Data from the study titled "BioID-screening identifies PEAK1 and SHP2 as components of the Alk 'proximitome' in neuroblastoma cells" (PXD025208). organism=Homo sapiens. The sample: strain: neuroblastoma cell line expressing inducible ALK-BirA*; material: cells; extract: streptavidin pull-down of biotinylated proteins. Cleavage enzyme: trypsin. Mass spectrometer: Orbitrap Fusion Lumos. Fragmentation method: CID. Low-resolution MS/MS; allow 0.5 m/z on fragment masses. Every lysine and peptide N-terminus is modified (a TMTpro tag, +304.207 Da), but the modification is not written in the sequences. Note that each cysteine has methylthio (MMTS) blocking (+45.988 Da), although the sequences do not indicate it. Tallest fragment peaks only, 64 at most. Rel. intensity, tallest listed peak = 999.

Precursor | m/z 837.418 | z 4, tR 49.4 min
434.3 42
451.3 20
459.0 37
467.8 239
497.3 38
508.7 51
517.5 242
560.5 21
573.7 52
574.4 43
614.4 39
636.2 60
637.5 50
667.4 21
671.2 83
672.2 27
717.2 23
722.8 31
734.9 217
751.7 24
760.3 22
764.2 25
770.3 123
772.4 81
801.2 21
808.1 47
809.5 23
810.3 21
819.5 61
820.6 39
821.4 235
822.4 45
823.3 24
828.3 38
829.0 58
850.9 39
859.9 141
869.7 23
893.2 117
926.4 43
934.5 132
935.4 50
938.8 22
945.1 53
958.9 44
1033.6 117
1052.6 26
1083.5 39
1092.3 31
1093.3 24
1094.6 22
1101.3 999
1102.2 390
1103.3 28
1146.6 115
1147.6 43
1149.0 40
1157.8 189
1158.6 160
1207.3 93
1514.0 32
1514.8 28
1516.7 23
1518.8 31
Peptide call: ESDGQLVLPSTPAHTHSDEDGVVSSPPQR
Est. probability: 90%
Modifications: only the fixed ones
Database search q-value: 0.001
Protein match: Guanine nucleotide exchange protein SMCR8 (SMCR8, Q8TEV9)
Taxon: Homo sapiens
Measured neutral mass: 3345.643 Da
Ion assignments: 434.3 -> b1, 467.8 -> b6 2+, 497.3 -> y4, 517.5 -> b7 2+, 636.2 -> b3, 671.2 -> y6, 672.2 -> y6 isotope, 770.3 -> y7, 772.4 -> y22 3+, 821.4 -> b5, 822.4 -> b5 isotope, 859.9 -> b14-H2O 2+ or b22 3+, 893.2 -> b23 3+, 926.4 -> y9, 934.5 -> b6, 935.4 -> b6 isotope, 1033.6 -> b7, 1052.6 -> y20 2+, 1101.3 -> y21 2+, 1146.6 -> b8, 1147.6 -> b8 isotope, 1157.8 -> y22 2+, 1207.3 -> y23 2+